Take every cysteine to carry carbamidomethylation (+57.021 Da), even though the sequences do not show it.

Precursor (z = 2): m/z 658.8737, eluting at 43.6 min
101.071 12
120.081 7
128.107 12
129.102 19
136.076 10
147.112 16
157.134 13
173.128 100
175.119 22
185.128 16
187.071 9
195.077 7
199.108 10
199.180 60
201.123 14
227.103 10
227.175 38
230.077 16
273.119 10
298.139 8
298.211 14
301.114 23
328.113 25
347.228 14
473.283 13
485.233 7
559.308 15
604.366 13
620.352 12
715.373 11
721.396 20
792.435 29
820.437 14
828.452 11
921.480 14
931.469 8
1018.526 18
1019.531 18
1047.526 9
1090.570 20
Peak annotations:
147.112,y1 +K
347.228,y3 +SL
604.366,y6 +SGL
820.437,y8 +TD
1019.531,y10 +AQ
1090.570,y11 +A
227.175,b2 +LI
298.211,b3 +A
129.102,y1-H2O
931.469,y9-NH3
199.180,a2
101.071,Imm-Q
Candidates:
1. LIAAQTDSGLSLK (confidence 99%)
Chemical formula: C57H101N15O20 | Theoretical neutral mass: 1315.7347 Da | Explained intensity: 34% | Bond coverage: 6 of 12 | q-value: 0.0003 | Taxon: Phaeodactylum tricornutum | Neutral mass: 1315.733 Da

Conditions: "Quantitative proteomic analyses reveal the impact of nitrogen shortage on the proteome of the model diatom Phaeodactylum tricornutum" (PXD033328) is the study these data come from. The biological material was derived from Phaeodactylum tricornutum. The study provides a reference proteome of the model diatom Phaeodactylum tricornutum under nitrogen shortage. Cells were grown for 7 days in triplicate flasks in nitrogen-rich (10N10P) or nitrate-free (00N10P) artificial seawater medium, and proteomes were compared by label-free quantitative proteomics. Conditions of this sample: strain: Pt1 CCMP2561; material: cells; time: 7 days. Peptides were produced with trypsin as the protease. MS/MS on Q Exactive HF, fragmentation by HCD.